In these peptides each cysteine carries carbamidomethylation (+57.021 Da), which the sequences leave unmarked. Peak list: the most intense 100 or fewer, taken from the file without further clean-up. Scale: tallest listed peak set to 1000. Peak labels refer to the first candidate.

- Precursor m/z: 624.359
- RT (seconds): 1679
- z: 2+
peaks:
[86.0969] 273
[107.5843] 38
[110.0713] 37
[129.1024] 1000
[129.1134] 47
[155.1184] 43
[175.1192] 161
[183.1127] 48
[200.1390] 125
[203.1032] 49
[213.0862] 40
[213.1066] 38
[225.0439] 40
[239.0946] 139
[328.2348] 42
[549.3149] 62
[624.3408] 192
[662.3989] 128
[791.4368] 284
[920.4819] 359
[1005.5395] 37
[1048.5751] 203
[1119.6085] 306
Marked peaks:
mz,ion
86.0969,immonium L/I
129.1134,immonium R
175.1192,y1
183.1127,b2-NH3
200.1390,b2
328.2348,b3
549.3149,y4
662.3989,y5
791.4368,y6
920.4819,y7
1048.5751,y8
1119.6085,y9
Rank 1: KAKEELFNLR, 0.99
Elemental formula: C56H94N16O16
Backbone bonds with an ion: 7 of 9
Order not fixed by the main ion series: F7-L9

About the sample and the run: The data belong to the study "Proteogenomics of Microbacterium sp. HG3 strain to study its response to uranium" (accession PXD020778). The specimen is from Microbacterium sp. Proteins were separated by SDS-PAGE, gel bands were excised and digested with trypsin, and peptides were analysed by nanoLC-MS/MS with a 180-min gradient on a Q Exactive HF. The sample: strain: HG3. Enzyme used for proteolysis: trypsin. The experiment used Q Exactive HF as its mass spectrometer.